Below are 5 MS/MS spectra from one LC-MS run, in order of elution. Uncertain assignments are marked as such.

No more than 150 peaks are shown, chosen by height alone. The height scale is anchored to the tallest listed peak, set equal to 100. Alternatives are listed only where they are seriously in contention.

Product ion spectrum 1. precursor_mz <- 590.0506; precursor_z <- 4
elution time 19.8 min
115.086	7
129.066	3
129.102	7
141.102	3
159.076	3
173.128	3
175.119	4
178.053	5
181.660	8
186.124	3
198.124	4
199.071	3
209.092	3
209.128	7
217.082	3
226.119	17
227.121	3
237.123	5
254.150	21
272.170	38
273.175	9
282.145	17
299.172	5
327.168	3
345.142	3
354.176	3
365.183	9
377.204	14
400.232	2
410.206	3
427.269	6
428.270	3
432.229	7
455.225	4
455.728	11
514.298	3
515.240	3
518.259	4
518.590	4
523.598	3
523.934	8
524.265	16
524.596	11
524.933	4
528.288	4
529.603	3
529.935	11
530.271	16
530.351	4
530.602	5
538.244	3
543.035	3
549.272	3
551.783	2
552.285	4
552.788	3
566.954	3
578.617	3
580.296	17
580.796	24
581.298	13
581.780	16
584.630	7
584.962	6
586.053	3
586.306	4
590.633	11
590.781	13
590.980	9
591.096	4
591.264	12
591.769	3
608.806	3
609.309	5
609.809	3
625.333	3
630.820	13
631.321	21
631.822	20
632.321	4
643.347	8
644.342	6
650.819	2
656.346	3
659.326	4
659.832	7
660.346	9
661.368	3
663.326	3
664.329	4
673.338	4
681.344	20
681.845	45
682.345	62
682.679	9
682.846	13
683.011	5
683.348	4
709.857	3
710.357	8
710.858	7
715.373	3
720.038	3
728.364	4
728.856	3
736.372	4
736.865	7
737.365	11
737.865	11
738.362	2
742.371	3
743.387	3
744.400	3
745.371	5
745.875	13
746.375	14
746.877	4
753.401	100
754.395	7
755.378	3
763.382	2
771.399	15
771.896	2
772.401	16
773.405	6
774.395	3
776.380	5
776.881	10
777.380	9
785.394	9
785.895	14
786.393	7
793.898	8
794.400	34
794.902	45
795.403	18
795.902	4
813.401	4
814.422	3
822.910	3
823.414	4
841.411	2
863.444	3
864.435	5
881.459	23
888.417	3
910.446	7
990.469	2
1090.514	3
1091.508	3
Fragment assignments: 175.12 -> y(1), 186.12 -> b(1), 272.17 -> y(2), 273.18 -> y(2) M+1, 327.17 -> internal PQT, 345.14 -> internal SEQ, 354.18 -> internal QPQ, 377.20 -> b(7)-H2O++, 427.27 -> b(4), 428.27 -> b(4) M+1, 455.23 -> internal QPQT, 514.30 -> b(5), 529.60 -> y(15)+++, 551.78 -> y(10)++, 580.30 -> y(11)++, 580.80 -> y(11)++ M+1, 581.30 -> y(11)++ M+2, 625.33 -> b(6)-H2O, 630.82 -> y(12)++, 643.35 -> b(6), 681.34 -> y(13)++, 728.36 -> b(21)+++, 736.37 -> y(14)-H2O++, 736.87 -> y(14)-NH3++, 737.37 -> y(14)-NH3++ M+1, 737.87 -> y(14)-NH3++ M+2, 738.36 -> y(14)-NH3++ M+3, 745.37 -> y(14)++, 753.40 -> b(7)-H2O, 755.38 -> b(15)-H2O++, 771.40 -> b(7), 785.39 -> y(15)-NH3++, 785.90 -> y(15)-NH3++ M+1, 786.39 -> y(15)-NH3++ M+2, 793.90 -> y(15)++, 841.41 -> b(17)-H2O++
Plausible peptides:
- (+57.02)-KAAVSEQPQTTGGSQATTREPR, low
- K(+57.02)AAVSEQPQTTGGSQATTREPR, very low

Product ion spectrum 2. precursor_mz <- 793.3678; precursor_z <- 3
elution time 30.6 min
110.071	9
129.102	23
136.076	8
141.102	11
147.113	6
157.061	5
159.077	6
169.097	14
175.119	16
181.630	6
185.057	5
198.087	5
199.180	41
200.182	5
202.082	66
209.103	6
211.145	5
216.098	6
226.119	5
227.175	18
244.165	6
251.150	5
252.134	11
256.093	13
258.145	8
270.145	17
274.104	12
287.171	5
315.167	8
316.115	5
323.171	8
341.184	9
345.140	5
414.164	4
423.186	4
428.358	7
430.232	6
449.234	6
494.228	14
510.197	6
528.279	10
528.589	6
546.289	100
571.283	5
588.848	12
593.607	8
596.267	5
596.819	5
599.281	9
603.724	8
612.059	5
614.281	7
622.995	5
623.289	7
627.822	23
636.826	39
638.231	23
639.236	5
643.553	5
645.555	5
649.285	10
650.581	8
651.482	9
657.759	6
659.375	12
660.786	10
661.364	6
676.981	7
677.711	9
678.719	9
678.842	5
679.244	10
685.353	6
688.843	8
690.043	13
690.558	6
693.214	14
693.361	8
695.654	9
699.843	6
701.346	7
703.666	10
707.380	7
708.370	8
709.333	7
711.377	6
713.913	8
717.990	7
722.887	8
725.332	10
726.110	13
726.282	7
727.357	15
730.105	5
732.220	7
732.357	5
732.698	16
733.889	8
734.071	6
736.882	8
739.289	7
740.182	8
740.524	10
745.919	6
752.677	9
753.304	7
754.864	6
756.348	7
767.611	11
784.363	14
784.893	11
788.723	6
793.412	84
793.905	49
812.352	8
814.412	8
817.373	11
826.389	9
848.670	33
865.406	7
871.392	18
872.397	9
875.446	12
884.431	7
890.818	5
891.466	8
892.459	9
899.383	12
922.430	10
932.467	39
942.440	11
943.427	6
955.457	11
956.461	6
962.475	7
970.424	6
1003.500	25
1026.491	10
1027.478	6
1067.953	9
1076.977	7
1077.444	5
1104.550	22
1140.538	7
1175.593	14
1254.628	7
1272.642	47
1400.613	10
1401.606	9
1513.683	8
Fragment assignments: 110.07 -> imm(H), 136.08 -> imm(Y), 175.12 -> y(1), 199.18 -> a(2), 200.18 -> a(2) M+1, 227.18 -> b(2), 494.23 -> y(4)-H2O, 599.28 -> y(5), 709.33 -> y(6)-H2O, 784.36 -> y(7), 817.37 -> b(16)-H2O++, 826.39 -> b(16)++, 865.41 -> b(8), 871.39 -> y(8), 872.40 -> y(8) M+1, 942.44 -> y(9), 1067.95 -> y(20)-NH3++, 1400.61 -> y(13), 1401.61 -> y(13) M+1, 1513.68 -> y(14)
Plausible peptides:
- LLEGEDAHLS(+27.99)SQQASGQSYSSR, very low
- LLEGEDAHLSS(+27.99)QQASGQSYSSR, very low

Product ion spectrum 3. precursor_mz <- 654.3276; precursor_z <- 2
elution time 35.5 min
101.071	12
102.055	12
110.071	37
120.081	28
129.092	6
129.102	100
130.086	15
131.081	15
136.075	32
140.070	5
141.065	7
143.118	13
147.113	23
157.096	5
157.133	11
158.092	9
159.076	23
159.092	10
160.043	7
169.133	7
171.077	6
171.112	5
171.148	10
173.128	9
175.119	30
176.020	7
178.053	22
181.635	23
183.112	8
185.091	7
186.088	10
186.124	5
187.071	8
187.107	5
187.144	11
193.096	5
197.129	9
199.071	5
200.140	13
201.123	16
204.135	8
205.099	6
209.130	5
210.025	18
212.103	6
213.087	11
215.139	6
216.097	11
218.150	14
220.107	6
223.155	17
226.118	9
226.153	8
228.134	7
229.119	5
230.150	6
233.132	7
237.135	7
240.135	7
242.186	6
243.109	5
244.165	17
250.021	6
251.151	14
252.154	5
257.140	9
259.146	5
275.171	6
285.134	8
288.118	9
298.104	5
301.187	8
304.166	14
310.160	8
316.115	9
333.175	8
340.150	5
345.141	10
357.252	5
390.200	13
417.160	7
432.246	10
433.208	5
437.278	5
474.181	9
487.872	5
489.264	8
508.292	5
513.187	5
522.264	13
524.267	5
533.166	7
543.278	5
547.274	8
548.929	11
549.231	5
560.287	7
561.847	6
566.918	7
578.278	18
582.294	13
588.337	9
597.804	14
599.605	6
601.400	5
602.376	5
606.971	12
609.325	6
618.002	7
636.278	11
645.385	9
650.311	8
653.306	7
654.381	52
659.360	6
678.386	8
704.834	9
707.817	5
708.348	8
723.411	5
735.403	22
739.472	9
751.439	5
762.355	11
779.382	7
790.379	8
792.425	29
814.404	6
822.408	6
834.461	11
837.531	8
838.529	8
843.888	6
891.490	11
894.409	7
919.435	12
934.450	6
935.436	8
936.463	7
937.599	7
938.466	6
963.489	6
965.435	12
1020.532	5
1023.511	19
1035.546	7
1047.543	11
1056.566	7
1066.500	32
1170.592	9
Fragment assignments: 102.06 -> imm(E), 120.08 -> imm(F), 129.10 -> y(1)-H2O, 130.09 -> y(1)-NH3, 131.08 -> a(2), 141.07 -> b(2)-H2O, 147.11 -> y(1), 159.08 -> b(2), 200.14 -> y(2)-H2O, 201.12 -> y(2)-NH3, 218.15 -> y(2), 288.12 -> b(3), 390.20 -> y(3), 417.16 -> b(4), 489.26 -> y(4), 588.34 -> y(5), 735.40 -> y(6), 792.43 -> y(7), 891.49 -> y(8), 1020.53 -> y(9)
Plausible peptides:
- TGEEVGFVVD(+57.02)AK, moderate

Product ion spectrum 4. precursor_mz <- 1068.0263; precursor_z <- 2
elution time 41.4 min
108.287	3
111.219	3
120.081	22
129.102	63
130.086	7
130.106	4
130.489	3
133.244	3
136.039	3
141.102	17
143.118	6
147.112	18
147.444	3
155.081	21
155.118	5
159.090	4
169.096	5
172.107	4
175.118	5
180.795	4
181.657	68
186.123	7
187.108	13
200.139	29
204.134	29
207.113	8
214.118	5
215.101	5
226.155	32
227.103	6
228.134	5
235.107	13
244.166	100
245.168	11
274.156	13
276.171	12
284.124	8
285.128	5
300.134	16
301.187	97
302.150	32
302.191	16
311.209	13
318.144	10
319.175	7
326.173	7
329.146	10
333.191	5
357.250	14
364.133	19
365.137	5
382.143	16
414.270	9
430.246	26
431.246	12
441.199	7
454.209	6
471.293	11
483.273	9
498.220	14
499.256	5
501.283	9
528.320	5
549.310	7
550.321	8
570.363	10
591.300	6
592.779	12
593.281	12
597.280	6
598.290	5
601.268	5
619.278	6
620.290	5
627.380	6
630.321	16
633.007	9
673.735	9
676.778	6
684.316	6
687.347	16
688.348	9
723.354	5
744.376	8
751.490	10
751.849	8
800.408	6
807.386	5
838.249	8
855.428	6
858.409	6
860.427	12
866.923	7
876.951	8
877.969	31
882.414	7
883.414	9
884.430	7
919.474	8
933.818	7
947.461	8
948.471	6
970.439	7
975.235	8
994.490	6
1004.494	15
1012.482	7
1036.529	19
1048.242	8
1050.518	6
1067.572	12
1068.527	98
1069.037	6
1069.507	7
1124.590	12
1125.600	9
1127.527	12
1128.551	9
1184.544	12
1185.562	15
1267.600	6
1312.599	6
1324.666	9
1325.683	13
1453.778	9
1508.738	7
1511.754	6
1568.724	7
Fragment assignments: 120.08 -> imm(F), 129.10 -> y(1)-H2O, 130.09 -> y(1)-NH3, 130.11 -> y(1)-H2O M+1, 147.11 -> y(1), 207.11 -> a(2), 226.16 -> y(2)-H2O, 235.11 -> b(2), 244.17 -> y(2), 245.17 -> y(2) M+1, 284.12 -> internal EGP, 302.15 -> internal PGF, 318.14 -> b(3)-CH4SO, 329.15 -> internal DVN, 333.19 -> internal GFK, 357.25 -> y(3), 364.13 -> b(3)-H2O, 365.14 -> b(3)-H2O M+1, 382.14 -> b(3), 430.25 -> internal PGFK, 431.25 -> internal PGFK M+1, 471.29 -> y(4), 498.22 -> internal PE(+57.02)VD, 501.28 -> internal PGFKA, 570.36 -> y(5), 630.32 -> internal PGFKAE, 800.41 -> y(14)++, 882.41 -> b(8), 947.46 -> b(9)-CH4SO, 948.47 -> b(9)-CH4SO M+1, 994.49 -> y(18)++, 1124.59 -> y(10), 1125.60 -> y(10) M+1, 1324.67 -> y(12)
Plausible peptides:
- FSM(+15.99)PGFKAEGPE(+57.02)VDVNLPK, very low
- FSM(+15.99)PGFKAEGPEVD(+57.02)VNLPK, very low

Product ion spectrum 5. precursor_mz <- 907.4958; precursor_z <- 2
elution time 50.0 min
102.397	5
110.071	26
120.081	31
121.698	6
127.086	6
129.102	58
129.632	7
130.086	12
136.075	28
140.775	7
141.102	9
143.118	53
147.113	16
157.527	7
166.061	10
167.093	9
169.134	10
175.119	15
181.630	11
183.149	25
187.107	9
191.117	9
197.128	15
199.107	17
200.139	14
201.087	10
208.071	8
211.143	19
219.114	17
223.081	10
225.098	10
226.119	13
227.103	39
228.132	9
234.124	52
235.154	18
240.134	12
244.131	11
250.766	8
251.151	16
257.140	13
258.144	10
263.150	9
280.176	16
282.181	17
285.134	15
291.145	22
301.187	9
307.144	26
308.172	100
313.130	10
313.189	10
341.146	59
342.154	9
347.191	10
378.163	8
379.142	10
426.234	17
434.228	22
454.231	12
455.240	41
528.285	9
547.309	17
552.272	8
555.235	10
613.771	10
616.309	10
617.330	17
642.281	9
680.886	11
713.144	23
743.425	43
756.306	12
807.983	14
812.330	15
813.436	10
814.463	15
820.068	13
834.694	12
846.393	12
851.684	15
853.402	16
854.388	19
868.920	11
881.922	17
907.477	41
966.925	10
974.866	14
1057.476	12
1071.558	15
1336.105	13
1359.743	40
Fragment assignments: 110.07 -> imm(H), 120.08 -> imm(F), 129.10 -> y(1)-H2O, 130.09 -> y(1)-NH3, 136.08 -> imm(Y), 147.11 -> y(1), 258.14 -> y(2)-H2O, 280.18 -> a(2), 282.18 -> internal PLA, 308.17 -> b(2), 347.19 -> y(3), 434.23 -> y(4), 455.24 -> b(3), 547.31 -> y(5), 617.33 -> internal PLATYA, 743.43 -> y(7), 814.46 -> y(8), 1071.56 -> b(9), 1359.74 -> y(13)
Plausible peptides:
- IH(+57.02)FPLATYAPVISAEK, low
- (+57.02)-IHFPLATYAPVISAEK, very low

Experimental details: The sample analysed here came from Mus musculus. Sample conditions: material: keratinocytes; genotype: Cre-inducible TurboID-MAP3K1 transgenic. The proteins were cleaved with trypsin. For these measurements the instrument was Orbitrap Eclipse and fragmentation was done by HCD.